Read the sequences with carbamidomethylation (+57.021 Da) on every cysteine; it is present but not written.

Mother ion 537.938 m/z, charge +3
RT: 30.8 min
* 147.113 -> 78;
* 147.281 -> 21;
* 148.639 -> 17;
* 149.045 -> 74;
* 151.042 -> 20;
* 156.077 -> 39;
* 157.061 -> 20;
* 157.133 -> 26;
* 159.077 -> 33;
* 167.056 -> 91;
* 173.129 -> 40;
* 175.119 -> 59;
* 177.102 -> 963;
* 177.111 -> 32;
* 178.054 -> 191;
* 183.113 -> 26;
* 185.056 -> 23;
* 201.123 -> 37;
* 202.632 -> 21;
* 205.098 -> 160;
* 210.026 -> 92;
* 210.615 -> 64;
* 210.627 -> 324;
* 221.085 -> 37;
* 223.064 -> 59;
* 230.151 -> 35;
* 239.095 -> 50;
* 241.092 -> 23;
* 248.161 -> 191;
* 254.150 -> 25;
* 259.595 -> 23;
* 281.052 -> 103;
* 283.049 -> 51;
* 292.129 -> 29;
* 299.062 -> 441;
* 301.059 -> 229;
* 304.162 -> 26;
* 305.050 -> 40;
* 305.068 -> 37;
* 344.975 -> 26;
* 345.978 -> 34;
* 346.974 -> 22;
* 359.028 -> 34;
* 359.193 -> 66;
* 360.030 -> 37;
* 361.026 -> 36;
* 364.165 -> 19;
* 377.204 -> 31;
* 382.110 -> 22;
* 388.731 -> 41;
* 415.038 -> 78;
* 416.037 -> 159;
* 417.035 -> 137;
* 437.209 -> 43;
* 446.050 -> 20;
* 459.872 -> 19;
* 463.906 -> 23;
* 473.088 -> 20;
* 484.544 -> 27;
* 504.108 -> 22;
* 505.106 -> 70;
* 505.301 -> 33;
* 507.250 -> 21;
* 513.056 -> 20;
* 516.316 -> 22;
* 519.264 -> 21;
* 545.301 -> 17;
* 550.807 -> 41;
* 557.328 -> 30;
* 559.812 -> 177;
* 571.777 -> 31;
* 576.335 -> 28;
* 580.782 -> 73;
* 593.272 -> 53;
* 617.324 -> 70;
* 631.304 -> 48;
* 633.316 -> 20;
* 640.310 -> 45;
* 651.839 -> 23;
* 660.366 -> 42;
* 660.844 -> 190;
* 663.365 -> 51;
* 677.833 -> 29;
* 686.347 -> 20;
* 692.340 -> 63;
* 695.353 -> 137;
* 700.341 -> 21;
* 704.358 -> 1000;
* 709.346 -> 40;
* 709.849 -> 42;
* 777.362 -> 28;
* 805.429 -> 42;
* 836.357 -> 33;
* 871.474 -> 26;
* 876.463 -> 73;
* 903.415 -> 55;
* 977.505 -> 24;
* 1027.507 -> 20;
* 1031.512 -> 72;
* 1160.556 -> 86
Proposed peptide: GFSSDARDLSAKETK - 0.99
Modifications: none; Theoretical neutral mass: 1610.7900 Da; Backbone bonds with an ion: 11 of 14; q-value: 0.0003; Protein match: Parvalbumin alpha (Pvalb, P32848); Precursor neutral mass: 1610.792 Da; Stretches of unproven order: G1-F2, A6-D8
Peaks accounted for: [(147.113, "y1+"), (159.077, "internal SA"), (173.129, "internal LS-CO"), (177.102, "a2+"), (183.113, "internal LS-H2O"), (201.123, "internal LS"), (205.098, "b2+"), (230.151, "y2-H2O+"), (248.161, "y2+"), (292.129, "b3+"), (359.193, "y3-H2O+"), (377.204, "y3+"), (388.731, "y7++"), (505.301, "y4+"), (550.807, "y10-H2O++"), (559.812, "y10++"), (576.335, "y5+"), (617.324, "y11++"), (651.839, "y12-H2O++"), (660.844, "y12++"), (663.365, "y6+"), (695.353, "y13-H2O++"), (704.358, "y13++"), (836.357, "b8+")]

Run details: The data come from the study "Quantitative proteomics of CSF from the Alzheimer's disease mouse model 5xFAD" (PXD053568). Sample species: Mus musculus. The sample: material: cerebrospinal fluid. Digested with trypsin. Precursors were fragmented using HCD; instrument: Q Exactive HF.